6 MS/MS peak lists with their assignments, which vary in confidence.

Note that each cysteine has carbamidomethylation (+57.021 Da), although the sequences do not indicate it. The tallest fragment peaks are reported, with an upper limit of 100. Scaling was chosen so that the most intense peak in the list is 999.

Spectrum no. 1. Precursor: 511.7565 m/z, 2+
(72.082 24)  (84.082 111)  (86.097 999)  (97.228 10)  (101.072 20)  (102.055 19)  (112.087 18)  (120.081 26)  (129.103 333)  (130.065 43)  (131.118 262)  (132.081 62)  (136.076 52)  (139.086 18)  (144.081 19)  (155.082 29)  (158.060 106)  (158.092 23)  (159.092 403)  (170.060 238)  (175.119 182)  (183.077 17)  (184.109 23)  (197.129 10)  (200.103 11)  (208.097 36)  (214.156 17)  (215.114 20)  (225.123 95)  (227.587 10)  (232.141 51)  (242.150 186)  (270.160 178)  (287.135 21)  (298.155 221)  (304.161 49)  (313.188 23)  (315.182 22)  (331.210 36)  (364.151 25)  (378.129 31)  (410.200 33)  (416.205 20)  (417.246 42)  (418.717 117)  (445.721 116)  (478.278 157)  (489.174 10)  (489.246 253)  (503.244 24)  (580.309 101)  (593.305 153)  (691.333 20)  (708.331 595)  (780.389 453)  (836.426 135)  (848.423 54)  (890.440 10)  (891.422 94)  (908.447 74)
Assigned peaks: 175.119 (y1); 232.141 (y2); 331.210 (y3); 478.278 (y4); 593.305 (y5); 708.331 (y6); 836.426 (y7); 418.717 (y7 2+); 315.182 (b2); 158.092 (y1-NH3); 215.114 (y2-NH3); 410.200 (y7-NH3 2+); 298.155 (b2-NH3); 503.244 (p-NH3 2+); 378.129 (internal DDF); 72.082 (V immonium); 84.082 (K-NH3 immonium); 112.087 (R-NH3 immonium); 120.081 (F immonium); 159.092 (W immonium)
Top candidate: WKDDFVGR
Confidence: 99%
Looks chimeric with: IQAEYLER [z=2] - 242.150 (b2); 304.161 (y2); 313.188 (b3); 417.246 (y3); 580.309 (y4); 780.389 (y6); 908.447 (y7)

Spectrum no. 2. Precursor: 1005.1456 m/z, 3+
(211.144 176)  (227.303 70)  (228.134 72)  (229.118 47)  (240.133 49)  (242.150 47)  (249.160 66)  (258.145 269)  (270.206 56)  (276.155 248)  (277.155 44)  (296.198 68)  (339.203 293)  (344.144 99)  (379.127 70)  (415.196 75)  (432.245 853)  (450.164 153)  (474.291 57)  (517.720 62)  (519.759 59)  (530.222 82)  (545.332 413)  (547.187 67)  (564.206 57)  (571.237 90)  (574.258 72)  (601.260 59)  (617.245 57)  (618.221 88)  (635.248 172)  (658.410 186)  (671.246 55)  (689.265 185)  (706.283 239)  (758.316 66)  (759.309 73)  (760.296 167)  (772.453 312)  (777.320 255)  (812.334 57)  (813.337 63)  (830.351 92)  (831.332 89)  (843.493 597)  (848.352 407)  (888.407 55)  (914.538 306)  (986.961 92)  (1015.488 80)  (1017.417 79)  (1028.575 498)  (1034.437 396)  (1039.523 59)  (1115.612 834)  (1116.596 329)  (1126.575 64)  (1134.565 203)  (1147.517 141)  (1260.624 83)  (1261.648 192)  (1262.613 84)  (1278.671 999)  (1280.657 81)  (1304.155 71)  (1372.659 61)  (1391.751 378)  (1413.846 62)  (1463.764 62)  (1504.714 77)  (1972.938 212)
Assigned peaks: 276.155 (y2); 432.245 (y4); 545.332 (y5); 658.410 (y6); 772.453 (y7); 843.493 (y8); 914.538 (y9); 1028.575 (y10); 1115.612 (y11); 1278.671 (y12); 1391.751 (y13); 379.127 (b4); 450.164 (b5); 564.206 (b6); 635.248 (b7); 706.283 (b8); 777.320 (b9); 848.352 (b10); 1034.437 (b11); 1147.517 (b12); 258.145 (y2-H2O); 1261.648 (y12-NH3); 547.187 (b6-NH3); 618.221 (b7-NH3); 689.265 (b8-NH3); 759.309 (b9-H2O); 760.296 (b9-NH3); 830.351 (b10-H2O); 831.332 (b10-NH3); 1017.417 (b11-NH3); 228.134 (internal NI); 229.118 (internal LD); 249.160 (internal IY-CO); 277.155 (internal IY); 344.144 (internal LDD); 415.196 (internal WLD); 530.222 (internal WLDD)
Top candidate: SSGM[+15.9949]ANAAAAWLDDSSAIYSNAANILGVEK
Confidence: 99%
Looks chimeric with: KLALVAAGATSVLFAPLQPVVPAYHLMGSTPDTMGLPER [z=4] - 1015.488 (y9); 1413.846 (b15); 1504.714 (y14); 1972.938 (y18)

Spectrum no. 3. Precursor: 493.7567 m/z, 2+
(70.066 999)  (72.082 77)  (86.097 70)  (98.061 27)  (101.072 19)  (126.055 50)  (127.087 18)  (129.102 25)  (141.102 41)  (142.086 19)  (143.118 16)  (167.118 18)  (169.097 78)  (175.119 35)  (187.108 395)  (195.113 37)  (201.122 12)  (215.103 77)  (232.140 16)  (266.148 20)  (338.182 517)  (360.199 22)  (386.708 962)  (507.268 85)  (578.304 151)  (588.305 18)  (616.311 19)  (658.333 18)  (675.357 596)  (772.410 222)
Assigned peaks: 175.119 (y1); 232.140 (y2); 360.199 (y3); 507.268 (y4); 578.304 (y5); 675.357 (y6); 338.182 (y6 2+); 772.410 (y7); 386.708 (y7 2+); 215.103 (b2); 658.333 (y6-NH3); 187.108 (a2); 141.102 (internal PA-CO); 167.118 (internal PP-CO); 169.097 (internal PA); 195.113 (internal PP); 266.148 (internal PPA); 70.066 (P immonium); 72.082 (V immonium); 101.072 (Q immonium)
Top candidate: DVPPAFQGR
Confidence: 99%

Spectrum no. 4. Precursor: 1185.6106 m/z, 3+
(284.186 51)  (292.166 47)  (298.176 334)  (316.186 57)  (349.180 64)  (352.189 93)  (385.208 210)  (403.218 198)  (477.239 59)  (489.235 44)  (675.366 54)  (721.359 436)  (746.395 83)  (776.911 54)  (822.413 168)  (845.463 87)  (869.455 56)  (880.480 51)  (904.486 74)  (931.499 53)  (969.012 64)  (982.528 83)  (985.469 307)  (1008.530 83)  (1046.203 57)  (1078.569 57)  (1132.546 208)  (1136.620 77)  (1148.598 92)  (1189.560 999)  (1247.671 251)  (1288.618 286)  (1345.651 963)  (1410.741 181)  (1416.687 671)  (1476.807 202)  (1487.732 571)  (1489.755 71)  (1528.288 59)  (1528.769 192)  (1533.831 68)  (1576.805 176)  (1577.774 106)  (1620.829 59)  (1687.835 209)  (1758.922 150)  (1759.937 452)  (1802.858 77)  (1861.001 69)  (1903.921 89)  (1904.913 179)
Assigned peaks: 349.180 (y3); 477.239 (y5); 721.359 (y7); 822.413 (y8); 985.469 (y9); 1132.546 (y10); 1189.560 (y11); 1288.618 (y12); 1345.651 (y13); 1416.687 (y14); 1487.732 (y15); 1687.835 (y17); 1802.858 (y18); 1903.921 (y19); 1528.288 (y29 2+); 1576.805 (y30 2+); 316.186 (b3); 403.218 (b4); 1148.598 (b11); 1247.671 (b12); 1410.741 (b13); 298.176 (b3-H2O); 385.208 (b4-H2O); 969.012 (b18-H2O 2+); 292.166 (internal YK); 1904.913 (y19 isotope)
Top candidate: TTLSPPPHVFAVYKITDSLAAGVGFYTPFGASSR
Confidence: 50%
Lower-ranked matches: TTLSPPPHVFAVYKLTDSLAAGVGFYTPFGASSR, probability 50%

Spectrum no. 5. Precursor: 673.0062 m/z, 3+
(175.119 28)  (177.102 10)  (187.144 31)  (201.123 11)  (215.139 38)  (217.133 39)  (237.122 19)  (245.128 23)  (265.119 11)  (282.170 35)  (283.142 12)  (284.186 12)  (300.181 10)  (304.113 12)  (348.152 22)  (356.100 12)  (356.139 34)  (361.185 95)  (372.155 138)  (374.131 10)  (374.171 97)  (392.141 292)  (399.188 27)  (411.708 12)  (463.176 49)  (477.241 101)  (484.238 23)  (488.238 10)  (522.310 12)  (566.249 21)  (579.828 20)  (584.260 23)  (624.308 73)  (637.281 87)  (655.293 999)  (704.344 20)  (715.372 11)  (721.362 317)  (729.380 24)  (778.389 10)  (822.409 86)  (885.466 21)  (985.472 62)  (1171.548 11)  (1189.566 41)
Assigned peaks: 175.119 (y1); 477.241 (y5); 624.308 (y6); 721.362 (y7); 361.185 (y7 2+); 822.409 (y8); 411.708 (y8 2+); 985.472 (y9); 1189.566 (y11); 215.139 (b2); 729.380 (b8); 885.466 (b10); 484.238 (y9-H2O 2+); 1171.548 (y11-H2O); 399.188 (b4-H2O); 187.144 (a2); 304.113 (internal TDS)
Top candidate: ITDSLAAGVGFYTPFGASSR
Confidence: 50%
Lower-ranked matches: LTDSLAAGVGFYTPFGASSR, probability 50%

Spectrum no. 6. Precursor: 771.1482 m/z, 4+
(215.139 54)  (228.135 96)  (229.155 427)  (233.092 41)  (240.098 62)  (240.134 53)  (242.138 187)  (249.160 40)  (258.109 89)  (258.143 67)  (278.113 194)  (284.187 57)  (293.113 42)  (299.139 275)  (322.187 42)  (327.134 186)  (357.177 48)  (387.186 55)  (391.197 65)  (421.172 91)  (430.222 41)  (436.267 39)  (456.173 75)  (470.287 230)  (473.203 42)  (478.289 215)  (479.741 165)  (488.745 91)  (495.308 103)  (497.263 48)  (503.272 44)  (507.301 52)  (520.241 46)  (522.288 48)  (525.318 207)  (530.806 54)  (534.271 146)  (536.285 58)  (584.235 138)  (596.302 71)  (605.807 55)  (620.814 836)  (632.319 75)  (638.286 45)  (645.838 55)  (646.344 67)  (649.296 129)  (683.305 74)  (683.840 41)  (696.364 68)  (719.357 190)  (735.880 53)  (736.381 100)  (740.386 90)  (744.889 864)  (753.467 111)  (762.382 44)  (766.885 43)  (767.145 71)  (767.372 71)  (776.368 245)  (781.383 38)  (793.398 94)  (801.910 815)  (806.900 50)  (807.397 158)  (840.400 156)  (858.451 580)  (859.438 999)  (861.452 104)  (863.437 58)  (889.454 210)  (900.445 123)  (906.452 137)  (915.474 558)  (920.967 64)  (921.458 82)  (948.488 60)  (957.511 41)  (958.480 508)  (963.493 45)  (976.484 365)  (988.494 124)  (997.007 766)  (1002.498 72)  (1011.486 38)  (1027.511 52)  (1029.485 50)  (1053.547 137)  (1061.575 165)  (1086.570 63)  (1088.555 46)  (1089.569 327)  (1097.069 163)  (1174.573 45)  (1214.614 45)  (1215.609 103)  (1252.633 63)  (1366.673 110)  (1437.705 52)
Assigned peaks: 322.187 (y2); 478.289 (y3); 596.302 (y9 2+); 645.838 (y10 2+); 696.364 (y11 2+); 744.889 (y12 2+); 801.910 (y13 2+); 858.451 (y14 2+); 915.474 (y15 2+); 997.007 (y16 2+); 1053.547 (y17 2+); 1097.069 (y18 2+); 503.272 (b4); 632.319 (b5); 776.368 (b7); 889.454 (b8); 976.484 (b9); 488.745 (b9 2+); 1089.569 (b10); 1252.633 (b11); 1366.673 (b12); 683.840 (b12 2+); 740.386 (b13 2+); 357.177 (y5-NH3 2+); 1174.573 (y9-NH3); 735.880 (y12-H2O 2+); 736.381 (y12-NH3 2+); 793.398 (y13-NH3 2+); 988.494 (y16-NH3 2+); 1088.555 (y18-NH3 2+); 958.480 (b9-H2O); 479.741 (b9-H2O 2+); 536.285 (b10-H2O 2+); 861.452 (a8); 948.488 (a9); 1061.575 (a10); 766.885 (p-NH3 4+); 228.135 (internal NI); 240.098 (internal QE-H2O); 240.134 (internal SGL-H2O); 258.109 (internal QE); 258.143 (internal SGL); 278.113 (internal YN); 387.186 (internal ESGL); 391.197 (internal IYN); 646.344 (y10 2+ isotope)
Top candidate: FRAQESGLSIYNINPTVAYQVHDRFR
Confidence: 99%
Looks chimeric with: YYEQVPLNLMDR [z=2] - 327.134 (b2); 456.173 (b3); 534.271 (y4); 584.235 (b4); 683.305 (b5); 1214.614 (y10)

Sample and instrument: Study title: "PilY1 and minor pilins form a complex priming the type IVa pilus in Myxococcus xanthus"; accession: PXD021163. The sample material stems from Myxococcus xanthus DK 1622. Proteins were digested with trypsin. Acquisition was done on Q Exactive.